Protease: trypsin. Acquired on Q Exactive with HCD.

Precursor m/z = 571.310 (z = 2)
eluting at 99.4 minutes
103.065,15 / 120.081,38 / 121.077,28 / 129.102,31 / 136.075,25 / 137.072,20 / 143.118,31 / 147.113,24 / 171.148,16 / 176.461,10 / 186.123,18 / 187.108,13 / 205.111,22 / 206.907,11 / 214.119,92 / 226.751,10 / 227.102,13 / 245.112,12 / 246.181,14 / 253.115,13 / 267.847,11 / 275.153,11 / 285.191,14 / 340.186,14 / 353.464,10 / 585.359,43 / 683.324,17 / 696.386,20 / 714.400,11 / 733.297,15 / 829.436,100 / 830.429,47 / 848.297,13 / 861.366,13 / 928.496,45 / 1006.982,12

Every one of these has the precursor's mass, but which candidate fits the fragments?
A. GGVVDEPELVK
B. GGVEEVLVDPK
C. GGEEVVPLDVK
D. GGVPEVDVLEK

GGVVDEPELVK, labeled A. Matches among the b and y ions: 7 for A, 3 for B, 2 for C and 3 for D.

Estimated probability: 0.99
Peaks accounted for: y1-H2O 129.102, y1 147.113, a3 186.123, b3 214.119, internal EP 227.102, y2 246.181, internal PEL 340.186, y5 585.359, y6-H2O 696.386, y6 714.400, y7 829.436, y8 928.496